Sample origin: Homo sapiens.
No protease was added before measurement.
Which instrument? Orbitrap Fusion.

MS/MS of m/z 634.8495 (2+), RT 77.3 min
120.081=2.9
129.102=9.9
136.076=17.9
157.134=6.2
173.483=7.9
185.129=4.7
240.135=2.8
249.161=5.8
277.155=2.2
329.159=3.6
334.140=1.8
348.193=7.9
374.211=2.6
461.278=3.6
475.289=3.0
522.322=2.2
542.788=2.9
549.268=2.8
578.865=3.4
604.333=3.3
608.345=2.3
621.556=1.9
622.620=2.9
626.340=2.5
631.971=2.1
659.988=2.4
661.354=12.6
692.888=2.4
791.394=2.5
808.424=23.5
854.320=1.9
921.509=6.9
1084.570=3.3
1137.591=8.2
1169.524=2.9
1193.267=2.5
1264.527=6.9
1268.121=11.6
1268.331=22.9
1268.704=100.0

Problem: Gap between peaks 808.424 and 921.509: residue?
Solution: They sit 113.085 apart, and that matches leucine or isoleucine (L/I) (residue mass 113.084).

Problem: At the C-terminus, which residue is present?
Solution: Leucine or isoleucine, L/I.

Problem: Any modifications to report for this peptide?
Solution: Nope.

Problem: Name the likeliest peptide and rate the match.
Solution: ALYIFGEKSQL (secure)

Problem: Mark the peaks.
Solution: 475.289 y4, 604.333 y5, 661.354 y6, 808.424 y7, 921.509 y8, 1084.570 y9, 542.788 y9++, 185.129 b2, 348.193 b3, 461.278 b4, 608.345 b5, 1137.591 b10, 791.394 y7-NH3, 157.134 a2, 626.340 p-NH3++, 334.140 FGE internal, 120.081 imm. F, 136.076 imm. Y

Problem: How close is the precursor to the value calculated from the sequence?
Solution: With a calculated m/z of 634.8479, the error comes to +2.5 ppm.

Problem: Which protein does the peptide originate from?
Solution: Myotubularin-related protein 13 (SBF2, Q86WG5), residues 1315 to 1325.